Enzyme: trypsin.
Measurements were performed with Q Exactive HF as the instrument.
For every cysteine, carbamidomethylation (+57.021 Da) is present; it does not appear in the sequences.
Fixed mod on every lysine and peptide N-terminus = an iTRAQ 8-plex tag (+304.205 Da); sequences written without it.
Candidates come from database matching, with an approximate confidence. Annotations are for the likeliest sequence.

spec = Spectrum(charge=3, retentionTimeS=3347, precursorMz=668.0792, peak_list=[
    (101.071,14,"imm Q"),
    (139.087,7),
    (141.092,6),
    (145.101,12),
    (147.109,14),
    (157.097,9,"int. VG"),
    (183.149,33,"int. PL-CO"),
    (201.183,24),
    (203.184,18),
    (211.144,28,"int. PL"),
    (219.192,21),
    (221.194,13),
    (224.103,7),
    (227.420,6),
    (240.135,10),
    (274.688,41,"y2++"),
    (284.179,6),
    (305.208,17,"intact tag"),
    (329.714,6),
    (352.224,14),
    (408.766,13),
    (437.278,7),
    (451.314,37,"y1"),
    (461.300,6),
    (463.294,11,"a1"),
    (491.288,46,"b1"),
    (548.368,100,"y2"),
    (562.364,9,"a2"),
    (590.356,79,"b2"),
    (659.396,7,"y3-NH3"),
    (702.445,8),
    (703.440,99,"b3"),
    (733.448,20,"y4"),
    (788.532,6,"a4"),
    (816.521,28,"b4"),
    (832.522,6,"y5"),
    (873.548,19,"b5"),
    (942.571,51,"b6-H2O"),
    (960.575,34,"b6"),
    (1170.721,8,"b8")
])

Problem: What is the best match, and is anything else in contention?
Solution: WVLIGSPLVGQPK (prob. 99%)

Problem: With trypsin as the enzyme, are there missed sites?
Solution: None present.

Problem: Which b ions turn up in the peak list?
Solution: b1, b2, b3, b4, b5, b6 and b8.

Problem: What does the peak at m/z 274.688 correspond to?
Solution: m/z 274.688 is y2++: the last 2 residues (PK), charge 2+.